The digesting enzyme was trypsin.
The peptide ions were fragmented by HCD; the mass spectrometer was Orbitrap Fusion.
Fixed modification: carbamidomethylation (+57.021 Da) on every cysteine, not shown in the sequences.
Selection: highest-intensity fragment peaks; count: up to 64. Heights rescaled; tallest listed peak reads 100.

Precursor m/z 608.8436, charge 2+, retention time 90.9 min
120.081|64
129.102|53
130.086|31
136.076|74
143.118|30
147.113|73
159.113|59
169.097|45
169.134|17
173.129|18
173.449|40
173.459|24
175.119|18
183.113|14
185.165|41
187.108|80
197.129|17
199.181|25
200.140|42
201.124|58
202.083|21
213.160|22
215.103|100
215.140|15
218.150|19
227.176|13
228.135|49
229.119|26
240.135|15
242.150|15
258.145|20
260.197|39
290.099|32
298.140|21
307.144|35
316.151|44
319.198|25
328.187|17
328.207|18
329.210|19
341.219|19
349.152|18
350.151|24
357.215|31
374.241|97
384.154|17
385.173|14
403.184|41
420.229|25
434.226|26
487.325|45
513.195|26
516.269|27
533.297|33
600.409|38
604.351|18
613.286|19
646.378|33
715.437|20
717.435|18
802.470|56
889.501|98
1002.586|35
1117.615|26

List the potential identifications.
VDLSSDLINLK
ID confidence: 0.99

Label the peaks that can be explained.
  147.113 y1
  260.197 y2
  374.241 y3
  487.325 y4
  600.409 y5
  715.437 y6
  802.470 y7
  889.501 y8
  1002.586 y9
  1117.615 y10
  215.103 b2
  328.187 b3
  129.102 y1-H2O
  130.086 y1-NH3
  357.215 y3-NH3
  187.108 a2
  290.099 internal SSD
  298.140 internal DLS-H2O
  316.151 internal DLS
  341.219 internal LIN
  403.184 internal DLSS

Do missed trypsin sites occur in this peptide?
No.